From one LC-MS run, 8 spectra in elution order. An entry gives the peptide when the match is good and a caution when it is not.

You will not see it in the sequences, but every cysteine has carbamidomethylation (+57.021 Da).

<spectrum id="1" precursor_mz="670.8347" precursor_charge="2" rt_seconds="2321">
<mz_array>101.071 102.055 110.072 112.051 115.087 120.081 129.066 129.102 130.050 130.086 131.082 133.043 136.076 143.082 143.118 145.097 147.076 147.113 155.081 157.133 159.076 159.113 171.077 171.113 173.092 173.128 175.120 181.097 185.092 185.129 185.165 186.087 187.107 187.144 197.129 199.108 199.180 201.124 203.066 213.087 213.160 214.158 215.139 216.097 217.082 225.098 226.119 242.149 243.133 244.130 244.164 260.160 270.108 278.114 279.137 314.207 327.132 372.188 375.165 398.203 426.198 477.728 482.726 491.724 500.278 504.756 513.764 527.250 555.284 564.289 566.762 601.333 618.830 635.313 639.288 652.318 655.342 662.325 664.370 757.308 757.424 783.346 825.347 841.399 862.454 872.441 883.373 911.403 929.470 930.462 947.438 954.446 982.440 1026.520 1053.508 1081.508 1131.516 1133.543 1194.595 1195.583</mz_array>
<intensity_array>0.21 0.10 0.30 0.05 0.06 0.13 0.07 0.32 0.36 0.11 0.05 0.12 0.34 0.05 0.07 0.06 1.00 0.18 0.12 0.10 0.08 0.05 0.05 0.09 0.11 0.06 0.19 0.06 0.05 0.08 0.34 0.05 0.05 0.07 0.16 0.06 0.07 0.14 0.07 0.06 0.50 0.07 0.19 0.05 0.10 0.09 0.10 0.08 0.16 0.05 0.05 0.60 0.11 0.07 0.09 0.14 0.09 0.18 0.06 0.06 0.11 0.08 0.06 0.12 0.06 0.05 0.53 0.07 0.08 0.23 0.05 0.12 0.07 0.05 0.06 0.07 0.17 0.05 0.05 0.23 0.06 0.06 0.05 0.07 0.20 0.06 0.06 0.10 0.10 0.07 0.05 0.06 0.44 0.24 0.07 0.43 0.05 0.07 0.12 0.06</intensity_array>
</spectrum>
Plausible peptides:
#1 VLECHGSQAVLQ (99%)
Share of listed intensity explained: 41% | From protein: Vacuolar ATP synthase subunit B (GL50803_0012216, A8BPV3)
Ion assignments:
147.076,y1
260.160,y2
213.160,b2
982.440,b9
1081.508,b10
130.050,y1-NH3
185.165,a2
110.072,imm(H)
101.071,imm(Q)
243.133,y2-NH3
314.207,a3
133.043,imm(C(cam))
491.724,b9++
1194.595,b11
102.055,imm(E)
911.403,b8
242.149,y2-H2O
1053.508,a10
129.066,y1-H2O
954.446,a9
639.288,b5
783.346,b7
662.325,precursor-NH3++

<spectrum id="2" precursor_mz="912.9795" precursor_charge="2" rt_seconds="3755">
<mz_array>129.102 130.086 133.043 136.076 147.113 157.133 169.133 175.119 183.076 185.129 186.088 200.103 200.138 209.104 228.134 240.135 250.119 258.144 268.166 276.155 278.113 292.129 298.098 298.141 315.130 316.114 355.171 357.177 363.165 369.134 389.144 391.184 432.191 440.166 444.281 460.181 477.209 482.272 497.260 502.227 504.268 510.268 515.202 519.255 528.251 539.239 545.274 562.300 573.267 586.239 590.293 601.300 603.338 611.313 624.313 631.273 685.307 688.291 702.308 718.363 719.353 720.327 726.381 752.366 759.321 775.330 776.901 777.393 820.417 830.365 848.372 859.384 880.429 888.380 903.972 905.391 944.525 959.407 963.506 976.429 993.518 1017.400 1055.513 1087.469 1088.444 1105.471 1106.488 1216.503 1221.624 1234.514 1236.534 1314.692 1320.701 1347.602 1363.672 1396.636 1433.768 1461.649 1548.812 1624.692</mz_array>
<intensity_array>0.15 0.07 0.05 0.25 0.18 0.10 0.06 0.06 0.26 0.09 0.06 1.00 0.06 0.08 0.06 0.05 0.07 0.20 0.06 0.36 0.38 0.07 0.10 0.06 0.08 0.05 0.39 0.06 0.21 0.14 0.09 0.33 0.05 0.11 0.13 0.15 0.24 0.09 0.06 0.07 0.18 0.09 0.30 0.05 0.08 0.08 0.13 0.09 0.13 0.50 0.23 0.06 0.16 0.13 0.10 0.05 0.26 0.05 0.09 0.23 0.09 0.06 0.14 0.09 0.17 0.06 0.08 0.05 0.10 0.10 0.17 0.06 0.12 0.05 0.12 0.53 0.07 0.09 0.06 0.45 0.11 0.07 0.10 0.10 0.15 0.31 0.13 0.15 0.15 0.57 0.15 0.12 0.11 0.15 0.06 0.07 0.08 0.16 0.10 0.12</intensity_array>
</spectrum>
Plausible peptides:
#1 ALSTHNQQLIDVIDEK selected as M+1 (99%)
Share of listed intensity explained: 26% | From protein: Coiled-coil protein (GL50803_00113677, A0A644F1V6)
Ion assignments:
276.155,y2
391.184,y3
718.363,y6
258.144,y2-H2O
147.113,y1
504.268,y4
603.338,y5
1221.624,b11
129.102,y1-H2O
726.381,y12++
611.313,b11++
1314.692,y11
903.972,precursor-NH3++
880.429,b8
1320.701,b12
993.518,b9
820.417,y14++
1548.812,b14
624.313,b6
157.133,a2
510.268,b5
752.366,b7
185.129,b2
482.272,a5
1433.768,b13
776.901,y13++
130.086,y1-NH3
944.525,y8
497.260,b9++

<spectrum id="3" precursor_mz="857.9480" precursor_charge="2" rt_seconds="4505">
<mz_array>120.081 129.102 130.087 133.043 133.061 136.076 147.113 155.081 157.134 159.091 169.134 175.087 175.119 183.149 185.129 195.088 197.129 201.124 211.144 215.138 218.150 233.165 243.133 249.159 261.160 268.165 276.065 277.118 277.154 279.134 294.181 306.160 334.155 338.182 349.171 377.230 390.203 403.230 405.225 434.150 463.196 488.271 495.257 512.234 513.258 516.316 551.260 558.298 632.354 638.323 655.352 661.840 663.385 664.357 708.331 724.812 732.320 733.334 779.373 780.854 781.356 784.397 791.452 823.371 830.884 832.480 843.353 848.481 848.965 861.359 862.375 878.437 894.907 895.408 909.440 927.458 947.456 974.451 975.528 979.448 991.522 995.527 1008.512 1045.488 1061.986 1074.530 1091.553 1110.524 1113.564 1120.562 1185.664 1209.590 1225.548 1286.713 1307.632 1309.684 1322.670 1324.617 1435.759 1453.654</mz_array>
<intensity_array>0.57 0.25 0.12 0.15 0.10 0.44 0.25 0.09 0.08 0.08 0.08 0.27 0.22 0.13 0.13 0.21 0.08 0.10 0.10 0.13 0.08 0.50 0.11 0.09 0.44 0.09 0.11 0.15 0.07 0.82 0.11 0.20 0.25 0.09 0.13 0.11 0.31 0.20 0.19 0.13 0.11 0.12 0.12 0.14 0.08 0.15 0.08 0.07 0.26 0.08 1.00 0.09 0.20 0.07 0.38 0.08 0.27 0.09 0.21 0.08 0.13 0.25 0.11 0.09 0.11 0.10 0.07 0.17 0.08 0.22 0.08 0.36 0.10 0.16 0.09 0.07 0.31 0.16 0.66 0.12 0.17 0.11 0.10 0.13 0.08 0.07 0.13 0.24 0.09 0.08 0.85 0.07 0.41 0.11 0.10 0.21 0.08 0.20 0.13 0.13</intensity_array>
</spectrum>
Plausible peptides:
#1 HGPLPVSVYAGNDLFK selected as M+1 (50%)
#2 something else (50%)
Ion assignments:
655.352,y12++
120.081,imm(F)
136.076,imm(Y)
784.397,b15++
129.102,y1-H2O
147.113,y1
195.088,b2
1309.684,y12
405.225,b4
130.087,y1-NH3
294.181,y2
377.230,a4
1008.512,y9-H2O
1307.632,b13
1113.564,y10
909.440,y8-H2O
268.165,int(GPL)
927.458,y8
277.154,y2-NH3

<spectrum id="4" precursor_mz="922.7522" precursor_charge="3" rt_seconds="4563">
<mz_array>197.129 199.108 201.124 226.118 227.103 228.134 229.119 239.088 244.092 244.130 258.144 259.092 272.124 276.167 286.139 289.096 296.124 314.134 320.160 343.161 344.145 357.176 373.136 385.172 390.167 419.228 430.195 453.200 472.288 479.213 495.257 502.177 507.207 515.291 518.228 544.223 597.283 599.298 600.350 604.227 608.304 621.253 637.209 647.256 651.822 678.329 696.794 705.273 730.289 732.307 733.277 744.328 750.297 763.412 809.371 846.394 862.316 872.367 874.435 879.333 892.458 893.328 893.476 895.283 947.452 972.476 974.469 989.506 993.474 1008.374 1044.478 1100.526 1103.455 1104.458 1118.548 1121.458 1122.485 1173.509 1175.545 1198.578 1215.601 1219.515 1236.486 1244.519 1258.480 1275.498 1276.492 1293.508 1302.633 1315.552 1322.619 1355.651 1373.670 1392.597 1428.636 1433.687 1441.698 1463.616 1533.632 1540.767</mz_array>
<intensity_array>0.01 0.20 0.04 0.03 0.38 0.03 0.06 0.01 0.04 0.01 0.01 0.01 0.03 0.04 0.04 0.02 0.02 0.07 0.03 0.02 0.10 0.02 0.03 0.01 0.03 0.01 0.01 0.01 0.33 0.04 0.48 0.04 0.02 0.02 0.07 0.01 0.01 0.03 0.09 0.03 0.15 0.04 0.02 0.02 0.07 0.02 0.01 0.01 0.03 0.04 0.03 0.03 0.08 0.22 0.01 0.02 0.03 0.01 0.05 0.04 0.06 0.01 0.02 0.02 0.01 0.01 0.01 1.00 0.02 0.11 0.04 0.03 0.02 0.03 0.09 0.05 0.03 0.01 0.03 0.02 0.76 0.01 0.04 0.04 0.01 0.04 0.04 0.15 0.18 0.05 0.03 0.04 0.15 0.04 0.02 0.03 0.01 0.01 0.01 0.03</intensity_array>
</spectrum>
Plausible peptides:
#1 LDDYNEEELDGVASPEPEYQPVTR selected as M+1 (99%)
Share of listed intensity explained: 88% | From protein: Uncharacterized protein (GL50803_0016353, A8B686)
Ion assignments:
989.506,y8
1215.601,y10
495.257,y8++
227.103,int(PE)
472.288,y4
763.412,y6
199.108,int(PE-CO)
1302.633,y11
608.304,y10++
1293.508,b11
1373.670,y12
1008.374,b8
344.145,b3
600.350,y5
1118.548,y9
750.297,b6
314.134,int(SPE)
651.822,y11++
518.228,int(PEYQ)
892.458,y7
229.119,b2
874.435,y7-H2O
1121.458,b9
286.139,int(LDG)
1276.492,b11-NH3
1236.486,b10
201.124,a2
276.167,y2
621.253,b5
1392.597,b12
879.333,b7
1275.498,b11-H2O
1355.651,y12-H2O
502.177,int(NEEE)
479.213,a4
244.092,int(NE)
733.277,b6-NH3
599.298,y10-H2O++
862.316,b7-NH3
228.134,y4-NH3++
390.167,int(PEY)
226.118,int(QP)
604.227,b5-NH3
1104.458,b9-H2O 13C
1100.526,y9-H2O
373.136,int(NEE)
272.124,int(DGV)
678.329,y12-H2O++
1198.578,y10-NH3
296.124,int(SPE-H2O)
1103.455,b9-H2O
507.207,b4
343.161,int(DGVA)
1463.616,b13
258.144,int(VAS)
972.476,y8-NH3
453.200,int(PEPE)
385.172,int(ASPE)
1533.632,b14-NH3
259.092,int(EE)
197.129,int(PV)

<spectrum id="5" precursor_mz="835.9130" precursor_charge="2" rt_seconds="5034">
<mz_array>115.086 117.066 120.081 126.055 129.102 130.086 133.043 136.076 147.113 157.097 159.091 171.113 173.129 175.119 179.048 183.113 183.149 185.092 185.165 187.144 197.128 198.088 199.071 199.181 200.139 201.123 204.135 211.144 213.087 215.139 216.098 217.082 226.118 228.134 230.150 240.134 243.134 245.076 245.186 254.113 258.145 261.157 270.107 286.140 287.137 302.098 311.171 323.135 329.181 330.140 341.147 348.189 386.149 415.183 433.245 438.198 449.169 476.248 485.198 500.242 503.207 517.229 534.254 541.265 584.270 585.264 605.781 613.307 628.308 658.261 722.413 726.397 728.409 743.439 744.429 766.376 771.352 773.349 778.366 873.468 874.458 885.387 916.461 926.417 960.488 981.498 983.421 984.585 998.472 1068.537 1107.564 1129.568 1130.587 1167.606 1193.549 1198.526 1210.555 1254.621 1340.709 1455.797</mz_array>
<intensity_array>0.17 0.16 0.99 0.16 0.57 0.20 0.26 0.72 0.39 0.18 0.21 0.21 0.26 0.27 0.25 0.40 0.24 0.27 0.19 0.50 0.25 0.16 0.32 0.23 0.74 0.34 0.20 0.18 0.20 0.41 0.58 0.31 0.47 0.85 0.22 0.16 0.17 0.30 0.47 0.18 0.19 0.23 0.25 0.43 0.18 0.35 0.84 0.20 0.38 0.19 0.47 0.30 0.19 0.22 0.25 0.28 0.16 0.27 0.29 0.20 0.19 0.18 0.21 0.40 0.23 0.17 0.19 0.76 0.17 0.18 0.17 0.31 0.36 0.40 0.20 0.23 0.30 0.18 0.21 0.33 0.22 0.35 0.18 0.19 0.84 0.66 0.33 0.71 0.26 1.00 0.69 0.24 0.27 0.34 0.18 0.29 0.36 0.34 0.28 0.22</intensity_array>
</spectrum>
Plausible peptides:
#1 IGDEFFSFIHQSGGK selected as M+2 (90%)
Share of listed intensity explained: 26% | From protein: T-complex protein 1 subunit gamma (GL50803_0017411, A8B8R9)
Ion assignments:
120.081,imm(F)
960.488,y9
613.307,y6
1107.564,y10
129.102,y1-H2O
286.140,b3
147.113,y1
302.098,int(GDE)
1254.621,y11
873.468,y8
726.397,y7
348.189,y4
476.248,y5
261.157,y3
415.183,b4
778.366,y14++
171.113,b2
204.135,y2
130.086,y1-NH3
258.145,a3
330.140,int(QSGG)
1193.549,b10
449.169,int(GDEF)

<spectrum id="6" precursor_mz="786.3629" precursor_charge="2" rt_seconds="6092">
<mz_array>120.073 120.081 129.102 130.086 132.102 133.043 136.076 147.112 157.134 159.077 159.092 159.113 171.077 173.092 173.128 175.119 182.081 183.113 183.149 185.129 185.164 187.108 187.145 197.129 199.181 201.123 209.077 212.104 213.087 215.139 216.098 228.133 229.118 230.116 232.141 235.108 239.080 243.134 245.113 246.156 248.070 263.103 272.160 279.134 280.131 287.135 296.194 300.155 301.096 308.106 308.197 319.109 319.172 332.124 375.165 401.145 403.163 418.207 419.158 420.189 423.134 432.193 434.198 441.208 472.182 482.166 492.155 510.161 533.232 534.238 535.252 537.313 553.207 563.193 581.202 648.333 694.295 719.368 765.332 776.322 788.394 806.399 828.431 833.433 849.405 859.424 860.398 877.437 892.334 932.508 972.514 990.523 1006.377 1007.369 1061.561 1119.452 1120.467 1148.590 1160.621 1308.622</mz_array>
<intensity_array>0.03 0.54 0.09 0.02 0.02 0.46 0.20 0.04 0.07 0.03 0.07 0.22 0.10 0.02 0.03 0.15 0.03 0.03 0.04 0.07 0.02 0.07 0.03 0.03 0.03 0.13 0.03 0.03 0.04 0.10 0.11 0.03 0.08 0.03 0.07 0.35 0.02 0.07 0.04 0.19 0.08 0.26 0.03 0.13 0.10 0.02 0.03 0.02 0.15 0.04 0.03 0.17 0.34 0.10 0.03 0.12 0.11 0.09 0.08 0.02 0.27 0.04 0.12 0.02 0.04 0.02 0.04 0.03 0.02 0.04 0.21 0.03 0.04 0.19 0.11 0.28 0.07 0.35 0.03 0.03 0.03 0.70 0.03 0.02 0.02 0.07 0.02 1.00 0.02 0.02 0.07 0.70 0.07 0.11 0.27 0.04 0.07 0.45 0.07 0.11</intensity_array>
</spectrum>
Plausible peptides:
#1 DFCSALASALTDSGR selected as M+1 (99%)
Share of listed intensity explained: 70% | From protein: Uncharacterized protein (GL50803_007207, A8BBV1)
Ion assignments:
877.437,y9
990.523,y10
806.399,y8
120.081,imm(F)
133.043,imm(C(cam))
1148.590,y12
235.108,a2
719.368,y7
319.172,y3
648.333,y6
1061.561,y11
423.134,b3
263.103,b2
535.252,y5
563.193,b5-H2O
319.109,int(CSA)
175.119,y1
301.096,int(CSA-H2O)
434.198,y4
1308.622,y13
581.202,b5
215.139,int(LT)
248.070,int(CS)
157.134,int(AL-CO)
859.424,y9-H2O
972.514,y10-H2O
232.141,y2
185.129,int(AL)
553.207,a5
492.155,b4-H2O
432.193,int(CSAL)
308.106,int(FC)
197.129,int(LT-H2O)
510.161,b4
272.160,int(SAL)
187.145,int(LT-CO)
230.116,int(ASA)
765.332,b7
788.394,y8-H2O
159.077,int(SA)
212.104,int(ASA-H2O)

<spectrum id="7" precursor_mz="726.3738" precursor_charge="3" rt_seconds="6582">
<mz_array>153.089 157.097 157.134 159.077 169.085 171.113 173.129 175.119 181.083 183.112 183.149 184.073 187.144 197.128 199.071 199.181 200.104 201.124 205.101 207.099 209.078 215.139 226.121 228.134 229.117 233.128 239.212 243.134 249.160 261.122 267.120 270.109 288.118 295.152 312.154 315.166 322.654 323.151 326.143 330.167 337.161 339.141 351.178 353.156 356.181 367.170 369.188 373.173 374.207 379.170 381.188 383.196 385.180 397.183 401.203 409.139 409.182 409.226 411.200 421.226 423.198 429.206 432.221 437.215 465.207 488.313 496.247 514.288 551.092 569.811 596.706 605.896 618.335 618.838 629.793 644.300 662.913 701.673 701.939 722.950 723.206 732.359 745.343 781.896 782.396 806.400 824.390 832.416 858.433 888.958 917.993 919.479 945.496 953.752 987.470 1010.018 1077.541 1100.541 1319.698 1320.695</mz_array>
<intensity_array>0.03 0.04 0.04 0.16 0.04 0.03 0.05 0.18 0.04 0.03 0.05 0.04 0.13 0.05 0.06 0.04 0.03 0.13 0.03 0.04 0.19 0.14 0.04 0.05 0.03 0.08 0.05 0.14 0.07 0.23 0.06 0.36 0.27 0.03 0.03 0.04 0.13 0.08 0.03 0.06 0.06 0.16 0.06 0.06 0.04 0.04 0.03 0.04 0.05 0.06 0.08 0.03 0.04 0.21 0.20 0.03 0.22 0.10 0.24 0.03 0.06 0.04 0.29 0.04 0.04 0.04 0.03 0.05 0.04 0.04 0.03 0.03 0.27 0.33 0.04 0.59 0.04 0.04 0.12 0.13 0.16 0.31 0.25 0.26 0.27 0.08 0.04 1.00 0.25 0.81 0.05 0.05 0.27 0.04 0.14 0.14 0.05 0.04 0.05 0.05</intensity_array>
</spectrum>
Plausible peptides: no confident match

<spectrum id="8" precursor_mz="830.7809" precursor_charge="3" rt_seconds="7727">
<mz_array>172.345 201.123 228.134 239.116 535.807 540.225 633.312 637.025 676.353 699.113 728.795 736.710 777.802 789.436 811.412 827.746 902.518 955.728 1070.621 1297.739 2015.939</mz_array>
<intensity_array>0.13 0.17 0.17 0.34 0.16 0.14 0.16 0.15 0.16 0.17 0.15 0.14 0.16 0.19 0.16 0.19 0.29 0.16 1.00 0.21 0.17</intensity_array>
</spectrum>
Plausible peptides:
#1 AAFDAFSAGLAGIVQPALLEADTIK selected as M+1 (60%)
#2 something else (40%)
Ion assignments:
1070.621,y10
902.518,y8
1297.739,y12
789.436,y7
228.134,int(VQ)
535.807,y10++
676.353,y6

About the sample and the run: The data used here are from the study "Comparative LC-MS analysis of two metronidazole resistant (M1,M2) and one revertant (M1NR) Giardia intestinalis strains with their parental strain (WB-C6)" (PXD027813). The biological source of the sample is Giardia lamblia ATCC 50803. Conditions of this sample: material: trophozoite cells; medium: TYI-S-33; strain: WB-C6; genotype: parental, metronidazole sensitive. For digestion, trypsin was used. Fragmentation was carried out by HCD, with Q Exactive Plus as the instrument.